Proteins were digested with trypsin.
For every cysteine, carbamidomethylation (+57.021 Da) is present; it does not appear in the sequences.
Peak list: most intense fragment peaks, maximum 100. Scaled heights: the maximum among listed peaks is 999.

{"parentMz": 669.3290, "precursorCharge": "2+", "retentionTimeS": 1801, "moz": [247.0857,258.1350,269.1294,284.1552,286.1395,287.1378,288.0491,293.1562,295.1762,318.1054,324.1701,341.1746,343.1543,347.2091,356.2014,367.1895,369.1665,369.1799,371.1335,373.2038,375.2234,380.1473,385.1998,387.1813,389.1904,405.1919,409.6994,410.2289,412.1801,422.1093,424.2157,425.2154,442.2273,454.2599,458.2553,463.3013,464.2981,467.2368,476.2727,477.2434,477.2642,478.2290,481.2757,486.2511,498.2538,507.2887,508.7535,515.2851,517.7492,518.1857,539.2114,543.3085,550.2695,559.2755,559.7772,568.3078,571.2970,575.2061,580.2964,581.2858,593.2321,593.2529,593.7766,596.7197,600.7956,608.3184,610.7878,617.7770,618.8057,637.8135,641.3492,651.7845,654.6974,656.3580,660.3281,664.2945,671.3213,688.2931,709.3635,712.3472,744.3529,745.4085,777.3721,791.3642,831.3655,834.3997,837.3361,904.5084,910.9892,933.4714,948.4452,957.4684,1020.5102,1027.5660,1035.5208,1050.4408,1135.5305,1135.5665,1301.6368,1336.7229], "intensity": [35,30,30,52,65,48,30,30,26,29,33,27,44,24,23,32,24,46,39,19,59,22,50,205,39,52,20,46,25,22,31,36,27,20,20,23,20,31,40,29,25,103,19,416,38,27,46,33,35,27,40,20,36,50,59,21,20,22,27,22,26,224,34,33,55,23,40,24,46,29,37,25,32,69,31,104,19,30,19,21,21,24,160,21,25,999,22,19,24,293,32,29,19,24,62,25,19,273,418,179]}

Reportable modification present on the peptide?
Yes. Present: deamidation on Q12.

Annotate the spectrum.
ion	m/z
y4	478.2290
y5	593.2529
y6	664.2945
y7	777.3721
y7++	389.1904
y8	834.3997
y9	933.4714
y9++	467.2368
y11	1135.5665
y12++	618.8057
b4	405.1919
b8	745.4085
y10-H2O++	508.7535
y11-H2O++	559.2755
y11-NH3++	559.7772
b3-H2O	286.1395
b4-H2O	387.1813
b5-H2O	486.2511
b7-H2O	656.3580
precursor-H2O++	660.3281

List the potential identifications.
  TTTTVGLADAMQ[Deamidated]K | 95%

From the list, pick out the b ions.
b4 and b8.

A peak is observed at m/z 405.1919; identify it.
You are looking at b4 at m/z 405.1919, which corresponds to the first 4 residues (TTTT), charge 1+.

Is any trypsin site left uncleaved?
None were missed.

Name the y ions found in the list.
y4, y5, y6, y7, y8, y9, y11 and y12.